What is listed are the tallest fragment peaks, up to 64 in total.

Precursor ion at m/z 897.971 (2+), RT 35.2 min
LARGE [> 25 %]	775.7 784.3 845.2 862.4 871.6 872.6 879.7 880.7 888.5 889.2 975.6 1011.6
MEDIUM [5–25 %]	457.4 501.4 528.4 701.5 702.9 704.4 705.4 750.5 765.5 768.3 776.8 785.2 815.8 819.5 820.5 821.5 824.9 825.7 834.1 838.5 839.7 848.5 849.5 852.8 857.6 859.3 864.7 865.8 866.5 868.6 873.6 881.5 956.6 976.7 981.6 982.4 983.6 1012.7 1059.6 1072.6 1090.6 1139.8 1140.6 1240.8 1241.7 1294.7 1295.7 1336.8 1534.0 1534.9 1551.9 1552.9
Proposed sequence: LDYYTKPQGLDKEPK
P(correct): 0.98
Modified residues: none | Elemental formula: C82H127N19O26 | Backbone bonds with an ion: 5 of 14 | Source protein: Ankyrin repeat and MYND domain-containing protein 2 (Ankmy2, Q3TPE9) | Neutral mass: 1793.927 Da
Ion assignments:
784.3	b6 or y13^2
1011.6	y9
1012.7	y9 isotope
1294.7	b11
1551.9	b13
1552.9	b13 isotope
1534.0	b13-18
1295.7	b11 isotope
981.6	a8
1240.8	y11
501.4	y4
1139.8	y10
864.7	b7-17

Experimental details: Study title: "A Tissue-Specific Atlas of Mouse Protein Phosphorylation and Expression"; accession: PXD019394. The sample originates from Mus musculus. Proteins were subjected to digestion with trypsin. The peptide ions were fragmented by CID; the mass spectrometer was LTQ Orbitrap. Fragment m/z values are accurate only to about 0.5.